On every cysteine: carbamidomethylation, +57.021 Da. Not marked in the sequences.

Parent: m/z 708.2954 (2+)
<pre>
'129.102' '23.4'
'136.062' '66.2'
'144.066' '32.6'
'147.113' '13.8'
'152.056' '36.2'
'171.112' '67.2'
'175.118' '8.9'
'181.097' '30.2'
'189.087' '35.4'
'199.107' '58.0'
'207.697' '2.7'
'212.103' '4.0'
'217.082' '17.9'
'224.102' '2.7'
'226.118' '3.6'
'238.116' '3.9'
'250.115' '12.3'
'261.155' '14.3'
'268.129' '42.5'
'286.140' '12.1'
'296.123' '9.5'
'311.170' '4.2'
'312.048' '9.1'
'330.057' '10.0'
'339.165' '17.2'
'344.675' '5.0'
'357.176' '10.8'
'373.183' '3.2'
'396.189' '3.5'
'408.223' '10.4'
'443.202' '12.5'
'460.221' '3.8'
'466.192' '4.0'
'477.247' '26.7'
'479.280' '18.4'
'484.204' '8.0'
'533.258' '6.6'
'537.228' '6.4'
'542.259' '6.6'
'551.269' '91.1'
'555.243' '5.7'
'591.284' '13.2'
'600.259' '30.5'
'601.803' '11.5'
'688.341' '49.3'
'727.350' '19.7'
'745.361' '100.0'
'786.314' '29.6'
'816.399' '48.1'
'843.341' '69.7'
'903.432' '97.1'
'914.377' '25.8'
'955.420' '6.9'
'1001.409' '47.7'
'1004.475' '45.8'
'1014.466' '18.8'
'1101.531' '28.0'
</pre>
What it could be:
1. DTPTSAGPNS[Phospho]FNK | confident, 99%
Share of listed intensity explained: 74% | Cleavages seen: 8 of 12 | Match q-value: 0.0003 | Protein match: PEST proteolytic signal-containing nuclear protein (PCNP, Q8WW12) | Protein positions: 138-150 | Observed mass: 1414.576 Da | Stretches of unproven order: D1-T2, P3-T4, P8-S10
Annotation: {"y(1)": 147.113, "y(2)": 261.155, "y(3)": 408.223, "y(6)": 786.314, "y(7)": 843.341, "y(8)": 914.377, "y(9)": 1001.409, "y(11) 2+": 600.259, "b(2)": 217.082, "y(1)-H2O": 129.102, "y(4)-H3PO4": 477.247, "y(5)-H3PO4": 591.284, "y(6)-H3PO4": 688.341, "y(6)-H3PO4 2+": 344.675, "y(7)-H3PO4": 745.361, "y(7)-H3PO4 2+": 373.183, "y(8)-H3PO4": 816.399, "y(9)-H3PO4": 903.432, "y(10)-H3PO4": 1004.475, "y(11)-H3PO4": 1101.531, "y(11)-H3PO4 2+": 551.269, "b(3)-H2O": 296.123, "b(5)-H2O": 484.204, "b(6)-H2O": 555.243, "a(2)": 189.087, "a(3)": 286.140, "internal TP-CO": 171.112, "internal TP-H2O": 181.097, "internal TP": 199.107, "internal PN": 212.103, "internal AGP": 226.118, "internal PTSA": 357.176}

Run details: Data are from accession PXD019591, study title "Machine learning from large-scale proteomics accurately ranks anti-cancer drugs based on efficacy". In terms of species, the sample is from Homo sapiens. Sample conditions: material: cancer cell line. Digested with trypsin. Note that the instrument was Q Exactive Plus.